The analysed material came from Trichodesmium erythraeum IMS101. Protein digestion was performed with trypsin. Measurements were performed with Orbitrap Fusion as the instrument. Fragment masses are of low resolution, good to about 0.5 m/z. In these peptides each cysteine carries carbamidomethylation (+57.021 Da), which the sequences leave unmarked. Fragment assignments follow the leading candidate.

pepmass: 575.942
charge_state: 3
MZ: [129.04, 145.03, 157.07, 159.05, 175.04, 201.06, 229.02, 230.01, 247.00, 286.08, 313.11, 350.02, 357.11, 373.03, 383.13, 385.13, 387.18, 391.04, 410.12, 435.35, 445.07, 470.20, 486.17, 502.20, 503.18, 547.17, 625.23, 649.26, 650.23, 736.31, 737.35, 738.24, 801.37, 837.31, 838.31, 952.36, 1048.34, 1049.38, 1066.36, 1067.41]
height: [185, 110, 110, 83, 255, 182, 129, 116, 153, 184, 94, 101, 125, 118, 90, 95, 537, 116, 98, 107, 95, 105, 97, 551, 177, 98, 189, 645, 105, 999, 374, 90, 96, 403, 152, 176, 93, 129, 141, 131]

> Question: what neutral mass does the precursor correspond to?
1724.804 Da; that is (m/z − 1.00728) times 3.

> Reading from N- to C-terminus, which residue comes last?
It is arginine (R).

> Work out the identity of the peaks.
175.04	y1 +R
387.18	y3 +LV
502.20	y4 +D
649.26	y5 +F
736.31	y6 +S
837.31	y7 +T
952.36	y8 +D
1066.36	y9 +N
145.03	b2 +GS
391.04	b4 +MD
445.07	b9++
157.07	y1-H2O
373.03	b4-H2O
486.17	b5-H2O
1049.38	y9-NH3 or a11
503.18	y4 isotope
650.23	y5 isotope
737.35	y6 isotope
838.31	y7 isotope

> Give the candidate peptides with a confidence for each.
GSMDLGVNDTSFDLVR - 99%